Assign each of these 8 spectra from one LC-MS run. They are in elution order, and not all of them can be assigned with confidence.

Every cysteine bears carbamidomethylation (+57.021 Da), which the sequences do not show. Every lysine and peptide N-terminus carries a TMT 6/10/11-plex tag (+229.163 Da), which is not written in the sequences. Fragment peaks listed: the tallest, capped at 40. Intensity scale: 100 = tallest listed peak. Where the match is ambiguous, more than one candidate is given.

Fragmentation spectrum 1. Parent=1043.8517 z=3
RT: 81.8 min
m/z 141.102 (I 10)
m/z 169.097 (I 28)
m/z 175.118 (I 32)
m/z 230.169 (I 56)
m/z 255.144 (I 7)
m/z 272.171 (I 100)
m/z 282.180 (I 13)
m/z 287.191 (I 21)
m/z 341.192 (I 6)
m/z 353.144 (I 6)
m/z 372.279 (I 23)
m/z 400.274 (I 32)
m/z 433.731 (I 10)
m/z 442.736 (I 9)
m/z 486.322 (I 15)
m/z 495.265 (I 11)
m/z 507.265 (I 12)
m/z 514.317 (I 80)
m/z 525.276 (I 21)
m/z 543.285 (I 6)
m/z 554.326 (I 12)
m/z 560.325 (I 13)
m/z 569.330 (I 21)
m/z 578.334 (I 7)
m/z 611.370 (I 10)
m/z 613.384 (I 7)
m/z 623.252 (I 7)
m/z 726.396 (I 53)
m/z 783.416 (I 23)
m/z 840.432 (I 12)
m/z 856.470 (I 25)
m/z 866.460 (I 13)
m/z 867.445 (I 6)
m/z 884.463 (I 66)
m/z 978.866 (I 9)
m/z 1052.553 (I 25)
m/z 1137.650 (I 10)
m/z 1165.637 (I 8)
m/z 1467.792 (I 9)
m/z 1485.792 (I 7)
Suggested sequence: GLNPDGTPALS(ph)TLGGFSPASKPSS(ph)PR (prob. 0.40); alternatively GLNPDGTPALST(ph)LGGFSPASKPSS(ph)PR (prob. 0.30); alternatively GLNPDGTPALSTLGGFS(ph)PASKPSS(ph)PR (prob. 0.25)
Too few site-determining ions to place the modification firmly.
Ions assigned, taking the likeliest candidate:
141.102 → internal PA-CO
169.097 → internal PA
175.118 → y1
230.169 → cleaved tag
255.144 → y2-NH3
272.171 → y2
282.180 → internal PAL
287.191 → b1
341.192 → y3-H3PO4
372.279 → a2
400.274 → b2
486.322 → a3
514.317 → b3
525.276 → y5-H3PO4
569.330 → y9-H3PO4(2+)
611.370 → b4
613.384 → internal PASK
623.252 → y5
726.396 → b5
783.416 → b6
856.470 → a7
866.460 → b7-H2O
867.445 → b7-NH3
884.463 → b7
1052.553 → b9
1137.650 → y9-H3PO4
1165.637 → b10
1485.792 → y13-H3PO4

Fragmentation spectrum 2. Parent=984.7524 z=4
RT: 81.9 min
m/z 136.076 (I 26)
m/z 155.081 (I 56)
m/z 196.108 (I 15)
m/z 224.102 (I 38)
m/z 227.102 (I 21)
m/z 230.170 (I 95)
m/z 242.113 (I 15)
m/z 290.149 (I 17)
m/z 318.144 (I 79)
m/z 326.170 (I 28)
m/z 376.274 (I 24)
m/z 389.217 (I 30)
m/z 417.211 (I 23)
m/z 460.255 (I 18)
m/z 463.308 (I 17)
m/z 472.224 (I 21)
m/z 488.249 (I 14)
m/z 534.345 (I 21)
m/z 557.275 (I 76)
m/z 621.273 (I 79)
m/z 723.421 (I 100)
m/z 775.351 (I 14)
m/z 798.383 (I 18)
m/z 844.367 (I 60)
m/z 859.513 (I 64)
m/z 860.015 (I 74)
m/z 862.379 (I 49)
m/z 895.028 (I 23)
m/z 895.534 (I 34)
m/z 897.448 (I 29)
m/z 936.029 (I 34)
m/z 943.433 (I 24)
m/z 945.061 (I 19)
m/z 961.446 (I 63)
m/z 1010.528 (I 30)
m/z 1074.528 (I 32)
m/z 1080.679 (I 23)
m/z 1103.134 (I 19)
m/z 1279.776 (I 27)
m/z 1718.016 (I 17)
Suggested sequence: M(ox)EDPGSVLSTACGT(ph)PGYVAPEVLAQKPYSK (prob. 0.50); alternatively M(ox)EDPGSVLS(ph)TACGTPGYVAPEVLAQKPYSK (prob. 0.20); alternatively M(ox)EDPGSVLST(ph)ACGTPGYVAPEVLAQKPYSK (prob. 0.15)
Too few site-determining ions to place the modification firmly.
Ions assigned, taking the likeliest candidate:
136.076 → immonium Y
155.081 → internal PG
224.102 → internal PGS-H2O
227.102 → internal PE
230.170 → cleaved tag
242.113 → internal PGS
318.144 → internal PGY
326.170 → internal PEV
376.274 → y1
417.211 → internal PGYV
463.308 → y2
488.249 → internal PGYVA
557.275 → b3-CH4SO
621.273 → b3
723.421 → y4
775.351 → b5
798.383 → b6-CH4SO
844.367 → b6-H2O
859.513 → y11(2+)
860.015 → y11(2+) isotope
862.379 → b6
895.028 → y12(2+)
895.534 → y12(2+) isotope
897.448 → b7-CH4SO
943.433 → b7-H2O
961.446 → b7
1010.528 → b8-CH4SO
1074.528 → b8
1080.679 → y5
1103.134 → y16(2+)
1279.776 → y7
1718.016 → y11

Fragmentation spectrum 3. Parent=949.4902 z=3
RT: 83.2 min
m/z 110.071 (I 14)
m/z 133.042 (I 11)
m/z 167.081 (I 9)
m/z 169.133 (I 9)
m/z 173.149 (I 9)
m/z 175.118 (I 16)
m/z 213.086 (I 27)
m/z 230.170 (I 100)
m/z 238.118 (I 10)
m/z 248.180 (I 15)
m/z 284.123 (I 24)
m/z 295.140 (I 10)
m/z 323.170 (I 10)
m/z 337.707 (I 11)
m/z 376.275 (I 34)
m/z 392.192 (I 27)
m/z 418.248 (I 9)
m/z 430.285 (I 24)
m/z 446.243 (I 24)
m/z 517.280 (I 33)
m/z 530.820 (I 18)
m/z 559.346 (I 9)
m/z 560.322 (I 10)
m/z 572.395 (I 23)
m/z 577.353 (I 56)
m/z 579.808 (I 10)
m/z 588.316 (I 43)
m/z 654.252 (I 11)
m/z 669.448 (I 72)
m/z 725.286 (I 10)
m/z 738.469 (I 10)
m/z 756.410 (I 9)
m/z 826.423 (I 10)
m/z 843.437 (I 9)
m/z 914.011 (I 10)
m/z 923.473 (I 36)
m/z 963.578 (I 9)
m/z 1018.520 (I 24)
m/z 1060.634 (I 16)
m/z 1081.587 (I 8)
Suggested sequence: SEAAPASLEGGSLKS(ph)PPPFFYR (prob. 0.75); alternatively SEAAPASLEGGS(ph)LKSPPPFFYR (prob. 0.10)
Too few site-determining ions to place the modification firmly.
Ions assigned, taking the likeliest candidate:
175.118 → y1
230.170 → cleaved tag
418.248 → a2
446.243 → b2
517.280 → b3
560.322 → a4
588.316 → b4
756.410 → b6
826.423 → y6
843.437 → b7
923.473 → y7

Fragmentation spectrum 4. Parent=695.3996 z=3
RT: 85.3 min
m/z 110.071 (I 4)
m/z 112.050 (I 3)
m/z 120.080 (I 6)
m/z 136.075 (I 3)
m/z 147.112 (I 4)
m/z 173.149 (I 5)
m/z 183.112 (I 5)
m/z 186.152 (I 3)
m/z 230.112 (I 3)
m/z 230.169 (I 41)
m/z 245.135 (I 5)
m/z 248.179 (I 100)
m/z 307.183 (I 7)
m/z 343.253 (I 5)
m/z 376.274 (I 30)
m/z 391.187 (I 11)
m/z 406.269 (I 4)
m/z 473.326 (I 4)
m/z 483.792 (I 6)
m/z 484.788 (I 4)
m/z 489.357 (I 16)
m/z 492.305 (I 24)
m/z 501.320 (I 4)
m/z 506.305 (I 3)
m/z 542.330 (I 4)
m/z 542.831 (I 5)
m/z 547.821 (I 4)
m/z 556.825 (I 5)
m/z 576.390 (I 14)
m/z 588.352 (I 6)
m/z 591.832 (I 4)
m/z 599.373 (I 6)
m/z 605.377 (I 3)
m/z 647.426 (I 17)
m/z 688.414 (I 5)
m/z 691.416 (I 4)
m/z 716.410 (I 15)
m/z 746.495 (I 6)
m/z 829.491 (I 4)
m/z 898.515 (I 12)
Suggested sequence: LTGSQLS(ph)ITQVASIK (prob. 0.90); alternatively LTGSQLSIT(ph)QVASIK (prob. 0.10)
Too few site-determining ions to place the modification firmly.
Modifications: phosphorylation on S7
Ions assigned, taking the likeliest candidate:
230.169 → cleaved tag
343.253 → b1
376.274 → y1
473.326 → a3
489.357 → y2
501.320 → b3
576.390 → y3
588.352 → b4
647.426 → y4
688.414 → a5
716.410 → b5
746.495 → y5
829.491 → b6
898.515 → b7-H3PO4

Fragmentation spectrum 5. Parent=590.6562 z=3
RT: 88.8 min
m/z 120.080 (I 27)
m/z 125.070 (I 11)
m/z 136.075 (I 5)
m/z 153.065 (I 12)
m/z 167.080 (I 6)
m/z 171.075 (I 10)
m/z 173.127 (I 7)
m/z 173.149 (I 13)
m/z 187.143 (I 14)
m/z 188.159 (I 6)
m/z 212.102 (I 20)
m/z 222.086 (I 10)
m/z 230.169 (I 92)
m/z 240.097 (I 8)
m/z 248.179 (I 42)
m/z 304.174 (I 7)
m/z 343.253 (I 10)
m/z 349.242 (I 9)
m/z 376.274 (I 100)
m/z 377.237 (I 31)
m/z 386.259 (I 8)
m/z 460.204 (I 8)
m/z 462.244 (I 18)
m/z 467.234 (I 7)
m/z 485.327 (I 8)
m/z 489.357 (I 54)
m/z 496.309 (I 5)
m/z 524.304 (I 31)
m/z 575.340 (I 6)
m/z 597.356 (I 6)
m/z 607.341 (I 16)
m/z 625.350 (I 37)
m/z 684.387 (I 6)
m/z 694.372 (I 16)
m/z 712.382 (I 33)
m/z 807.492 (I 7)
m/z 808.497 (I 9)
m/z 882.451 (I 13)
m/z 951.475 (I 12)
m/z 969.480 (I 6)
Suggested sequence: FFTSST(ph)SLTLK (prob. 0.35); alternatively FFTSS(ph)TSLTLK (prob. 0.25); alternatively FFTSSTS(ph)LTLK (prob. 0.20); alternatively FFTSSTSLT(ph)LK (prob. 0.20)
Too few site-determining ions to place the modification firmly.
Ions assigned, taking the likeliest candidate:
120.080 → immonium F
230.169 → cleaved tag
349.242 → a1
376.274 → y1
377.237 → b1
489.357 → y2
496.309 → a2
524.304 → b2
597.356 → a3
607.341 → b3-H2O
625.350 → b3
684.387 → a4
694.372 → b4-H2O
712.382 → b4
882.451 → b6-H3PO4
969.480 → b7-H3PO4

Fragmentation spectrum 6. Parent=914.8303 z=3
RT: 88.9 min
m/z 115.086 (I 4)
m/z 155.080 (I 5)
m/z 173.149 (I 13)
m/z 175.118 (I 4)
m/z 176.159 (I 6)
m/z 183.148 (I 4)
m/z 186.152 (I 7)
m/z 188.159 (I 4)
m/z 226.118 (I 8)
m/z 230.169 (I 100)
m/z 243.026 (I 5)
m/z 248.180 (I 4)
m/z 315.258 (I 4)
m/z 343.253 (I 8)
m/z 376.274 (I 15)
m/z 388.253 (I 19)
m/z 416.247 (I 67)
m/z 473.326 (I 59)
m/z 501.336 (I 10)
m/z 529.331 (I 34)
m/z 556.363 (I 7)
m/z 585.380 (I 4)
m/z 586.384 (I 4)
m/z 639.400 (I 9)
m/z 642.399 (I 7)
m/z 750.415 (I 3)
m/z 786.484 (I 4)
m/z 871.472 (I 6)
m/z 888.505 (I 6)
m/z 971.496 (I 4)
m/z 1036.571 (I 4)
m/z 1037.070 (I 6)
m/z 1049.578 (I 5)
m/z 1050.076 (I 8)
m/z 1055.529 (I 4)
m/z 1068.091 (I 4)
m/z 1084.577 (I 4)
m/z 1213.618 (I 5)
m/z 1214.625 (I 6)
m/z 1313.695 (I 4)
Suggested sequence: WIPGAADDSKLEVFTT(ph)PK (prob. 0.80); alternatively WIPGAADDSKLEVFT(ph)TPK (prob. 0.05)
Too few site-determining ions to place the modification firmly.
Ions assigned, taking the likeliest candidate:
155.080 → internal PG
226.118 → internal PGA
230.169 → cleaved tag
376.274 → y1
388.253 → a1
416.247 → b1
473.326 → y2
501.336 → a2
529.331 → b2
556.363 → y3-H3PO4
750.415 → b10(2+)
871.472 → b12(2+)
1055.529 → b8

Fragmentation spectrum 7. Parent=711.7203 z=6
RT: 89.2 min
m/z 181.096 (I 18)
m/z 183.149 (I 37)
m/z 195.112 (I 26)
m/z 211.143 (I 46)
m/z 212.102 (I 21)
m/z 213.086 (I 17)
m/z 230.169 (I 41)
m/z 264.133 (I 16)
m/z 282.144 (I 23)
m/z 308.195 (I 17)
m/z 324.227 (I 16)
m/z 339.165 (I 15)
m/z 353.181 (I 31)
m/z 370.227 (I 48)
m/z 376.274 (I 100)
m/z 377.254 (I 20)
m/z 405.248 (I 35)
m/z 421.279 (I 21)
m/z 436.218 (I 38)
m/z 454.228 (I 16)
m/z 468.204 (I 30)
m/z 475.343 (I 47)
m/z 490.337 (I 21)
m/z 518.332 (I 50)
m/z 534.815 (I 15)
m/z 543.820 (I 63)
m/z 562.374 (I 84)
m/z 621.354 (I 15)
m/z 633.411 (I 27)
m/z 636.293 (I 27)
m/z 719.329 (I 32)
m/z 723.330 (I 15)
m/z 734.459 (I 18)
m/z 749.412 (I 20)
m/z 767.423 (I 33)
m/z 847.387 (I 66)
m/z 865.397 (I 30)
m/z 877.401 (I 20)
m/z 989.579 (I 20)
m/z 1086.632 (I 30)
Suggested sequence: AS(ph)PATQPPPLLPPSATGPDATVGGPAPTPLLPPSATASVK (prob. 0.90)
Modifications: phosphorylation on S2
Ions assigned:
183.149 → internal PL-CO
195.112 → internal PP
211.143 → internal PL
212.102 → internal GGP
213.086 → internal PD
230.169 → cleaved tag
264.133 → internal PPS-H2O
282.144 → internal PPS
308.195 → internal PPL
324.227 → internal PLL
353.181 → internal PPSA
370.227 → b2-H3PO4
376.274 → y1
405.248 → internal PPPL
421.279 → internal PPLL
454.228 → internal PPSAT
468.204 → b2
475.343 → y2
518.332 → internal PPPLL
534.815 → y9-H2O(2+)
543.820 → y9(2+)
562.374 → y3
633.411 → y4
636.293 → b4
719.329 → b5-H2O
734.459 → y5
767.423 → b6-H3PO4
847.387 → b6-H2O
865.397 → b6
989.579 → y8
1086.632 → y9

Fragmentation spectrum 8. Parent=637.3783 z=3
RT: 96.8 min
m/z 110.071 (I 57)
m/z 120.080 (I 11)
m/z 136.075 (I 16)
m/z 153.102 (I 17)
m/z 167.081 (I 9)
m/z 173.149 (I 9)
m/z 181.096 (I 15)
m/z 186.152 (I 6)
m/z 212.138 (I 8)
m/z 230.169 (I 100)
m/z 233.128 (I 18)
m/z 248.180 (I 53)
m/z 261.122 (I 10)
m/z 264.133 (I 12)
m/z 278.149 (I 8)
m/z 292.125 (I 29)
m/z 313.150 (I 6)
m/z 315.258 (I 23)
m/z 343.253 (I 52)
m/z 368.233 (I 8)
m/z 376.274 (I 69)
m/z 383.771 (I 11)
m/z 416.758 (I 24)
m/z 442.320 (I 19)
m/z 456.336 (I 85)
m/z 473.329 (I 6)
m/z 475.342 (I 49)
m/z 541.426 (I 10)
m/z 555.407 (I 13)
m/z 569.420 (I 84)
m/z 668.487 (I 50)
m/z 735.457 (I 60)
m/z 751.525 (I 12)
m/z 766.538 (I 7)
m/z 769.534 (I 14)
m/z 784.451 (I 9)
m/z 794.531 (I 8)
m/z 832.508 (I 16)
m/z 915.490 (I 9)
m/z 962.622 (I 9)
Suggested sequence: ILIVTQT(ph)PPYVK (prob. 0.99)
Modifications: phosphorylation on T7
Ions assigned:
136.075 → immonium Y
230.169 → cleaved tag
233.128 → internal PY-CO
261.122 → internal PY
315.258 → a1
343.253 → b1
368.233 → y4(2+)
376.274 → y1
416.758 → y5(2+)
456.336 → b2
475.342 → y2
541.426 → a3
569.420 → b3
668.487 → b4
735.457 → y4
751.525 → b5-H2O
769.534 → b5
832.508 → y5

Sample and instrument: The sample derives from Homo sapiens. Digestion: trypsin. The data come from Q Exactive.